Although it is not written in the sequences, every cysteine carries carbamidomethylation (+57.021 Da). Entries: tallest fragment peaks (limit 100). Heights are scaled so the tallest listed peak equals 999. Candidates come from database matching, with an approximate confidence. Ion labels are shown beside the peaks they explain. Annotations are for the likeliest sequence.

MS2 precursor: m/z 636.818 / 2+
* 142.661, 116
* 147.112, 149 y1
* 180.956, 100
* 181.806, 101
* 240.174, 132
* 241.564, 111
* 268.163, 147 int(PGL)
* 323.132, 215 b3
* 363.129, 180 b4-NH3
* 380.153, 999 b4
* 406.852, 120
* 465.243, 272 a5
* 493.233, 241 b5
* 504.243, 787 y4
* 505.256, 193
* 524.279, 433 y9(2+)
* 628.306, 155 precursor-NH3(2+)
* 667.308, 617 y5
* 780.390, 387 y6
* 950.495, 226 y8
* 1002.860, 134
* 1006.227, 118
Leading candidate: [Gln->pyro-Glu]-QNPGLLYPMEK
Match confidence: very strong, 99%
Close rivals: none close
Formula: C58H89N13O17S | Monoisotopic mass: 1271.6220 Da | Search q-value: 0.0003 | Source protein: FACT complex subunit SSRP1-A (hmg-4, P41848) | Species: Caenorhabditis elegans | Order not shown by the fragments: Q1-N2, P8-E10

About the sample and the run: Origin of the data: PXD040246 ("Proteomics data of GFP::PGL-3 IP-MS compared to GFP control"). This sample is of Caenorhabditis elegans origin. Conditions of this sample: material: embryos; treatment: heat stress (26 °C); extract: GFP-Trap immunoprecipitation. Peptides were produced with trypsin as the protease. Instrument and fragmentation method: Orbitrap Exploris 480, HCD.